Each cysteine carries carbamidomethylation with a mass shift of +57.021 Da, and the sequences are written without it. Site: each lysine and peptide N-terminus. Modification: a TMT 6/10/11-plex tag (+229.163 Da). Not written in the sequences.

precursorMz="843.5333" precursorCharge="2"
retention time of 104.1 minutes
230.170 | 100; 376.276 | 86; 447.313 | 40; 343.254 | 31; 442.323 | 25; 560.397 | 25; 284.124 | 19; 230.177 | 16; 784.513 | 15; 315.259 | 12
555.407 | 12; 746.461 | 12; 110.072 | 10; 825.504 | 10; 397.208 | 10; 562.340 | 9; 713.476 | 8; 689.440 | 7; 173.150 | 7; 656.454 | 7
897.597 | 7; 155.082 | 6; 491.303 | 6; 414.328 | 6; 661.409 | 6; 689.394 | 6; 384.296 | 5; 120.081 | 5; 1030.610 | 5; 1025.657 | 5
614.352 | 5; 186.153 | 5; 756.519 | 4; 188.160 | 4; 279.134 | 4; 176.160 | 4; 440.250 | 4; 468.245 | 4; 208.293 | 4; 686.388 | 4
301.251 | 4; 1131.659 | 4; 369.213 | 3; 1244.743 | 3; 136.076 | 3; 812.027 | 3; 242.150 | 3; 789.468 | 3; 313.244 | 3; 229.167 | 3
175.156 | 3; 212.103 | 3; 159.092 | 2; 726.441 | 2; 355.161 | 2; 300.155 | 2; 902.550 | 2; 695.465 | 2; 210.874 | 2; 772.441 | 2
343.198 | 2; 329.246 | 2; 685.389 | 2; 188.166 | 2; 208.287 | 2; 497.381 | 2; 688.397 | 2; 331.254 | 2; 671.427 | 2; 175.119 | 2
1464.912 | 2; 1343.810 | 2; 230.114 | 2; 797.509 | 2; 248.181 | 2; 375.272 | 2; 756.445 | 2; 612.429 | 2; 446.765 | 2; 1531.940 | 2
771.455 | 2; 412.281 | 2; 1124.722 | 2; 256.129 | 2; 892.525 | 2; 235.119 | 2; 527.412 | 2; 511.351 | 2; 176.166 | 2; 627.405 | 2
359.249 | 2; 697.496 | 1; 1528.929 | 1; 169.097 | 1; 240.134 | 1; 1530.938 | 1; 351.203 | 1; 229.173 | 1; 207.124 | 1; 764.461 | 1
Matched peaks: y1 (376.276) | y2 (491.303) | y3 (562.340) | y4 (661.409) | y5 (789.468) | y6 (902.550) | y8 (1030.610) | y9 (1131.659) | y10 (1244.743) | y11 (1343.810) | b1 (343.254) | b2 (442.323) | b3 (555.407) | b4 (656.454) | b5 (713.476) | b6 (784.513) | b7 (897.597) | b8 (1025.657) | b9 (1124.722) | y1-NH3 (359.249) | y5-H2O (771.455) | y5-NH3 (772.441) | b5-H2O (695.465) | a1 (315.259) | a2 (414.328) | a3 (527.412) | a6 (756.519) | TGA-H2O internal (212.103) | TGA internal (230.114) | GAI internal (242.150) | LTGA internal (343.198) | intact tag (230.170)
Interpretation: LVLTGAIQVADK - very strong, 99%
Monoisotopic mass: 1685.0493 Da
Precursor error: +1.6 ppm
Share of listed intensity explained: 55%
Cleavages seen: 11 of 11
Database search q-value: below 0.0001
Protein's organism: Homo sapiens
Observed mass: 1685.052 Da
Order not shown by the fragments: none

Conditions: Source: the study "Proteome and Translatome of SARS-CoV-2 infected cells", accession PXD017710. The sample is from Homo sapiens. Experimental condition: run type: fraction series; material: cells; fraction: 7. Proteolysis was carried out with trypsin. Setup: Q Exactive HF, HCD.